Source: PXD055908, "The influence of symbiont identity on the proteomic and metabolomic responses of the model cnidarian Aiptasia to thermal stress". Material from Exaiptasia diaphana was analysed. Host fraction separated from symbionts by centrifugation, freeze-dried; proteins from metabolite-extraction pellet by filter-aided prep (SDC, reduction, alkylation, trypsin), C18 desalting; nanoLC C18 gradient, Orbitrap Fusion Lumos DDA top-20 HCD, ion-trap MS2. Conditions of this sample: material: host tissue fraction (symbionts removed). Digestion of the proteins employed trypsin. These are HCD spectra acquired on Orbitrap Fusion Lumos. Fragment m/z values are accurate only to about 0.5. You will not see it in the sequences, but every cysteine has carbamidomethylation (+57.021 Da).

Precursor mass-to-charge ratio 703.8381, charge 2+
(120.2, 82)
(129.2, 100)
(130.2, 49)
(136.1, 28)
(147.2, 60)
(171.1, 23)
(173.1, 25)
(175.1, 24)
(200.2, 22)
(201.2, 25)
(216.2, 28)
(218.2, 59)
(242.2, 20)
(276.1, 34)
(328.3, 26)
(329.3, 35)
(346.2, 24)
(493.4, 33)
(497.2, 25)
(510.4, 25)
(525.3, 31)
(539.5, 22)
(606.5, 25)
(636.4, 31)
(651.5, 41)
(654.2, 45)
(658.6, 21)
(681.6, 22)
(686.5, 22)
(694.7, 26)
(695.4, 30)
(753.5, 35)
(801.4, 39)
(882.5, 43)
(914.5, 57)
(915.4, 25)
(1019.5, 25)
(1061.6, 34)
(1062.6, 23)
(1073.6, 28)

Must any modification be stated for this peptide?
Modifications to report: none.

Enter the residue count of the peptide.
The peptide has 12 residues.

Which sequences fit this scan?
1. TNDGHEFLFQAK (prob. 99%)

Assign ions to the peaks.
120.2 imm. F | 129.2 y1-H2O | 147.2 y1 | 200.2 y2-H2O | 201.2 y2-NH3 | 216.2 b2 | 218.2 y2 | 328.3 y3-H2O | 346.2 y3 | 493.4 y4 | 497.2 a5 | 510.4 y8++ | 525.3 b5 | 606.5 y5 | 654.2 b6 | 694.7 precursor-H2O++ | 753.5 y6 | 801.4 b7 | 882.5 y7 | 914.5 b8 | 915.4 b8 iso1 | 1019.5 y8 | 1061.6 b9 | 1062.6 b9 iso1

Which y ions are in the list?
y1, y2, y3, y4, y5, y6, y7 and y8.

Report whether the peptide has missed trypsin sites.
The peptide contains none.

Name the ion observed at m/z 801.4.
The ion b7 gives the peak at m/z 801.4; it corresponds to the first 7 residues (TNDGHEF), charge 1+.

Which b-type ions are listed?
b2, b5, b6, b7, b8 and b9.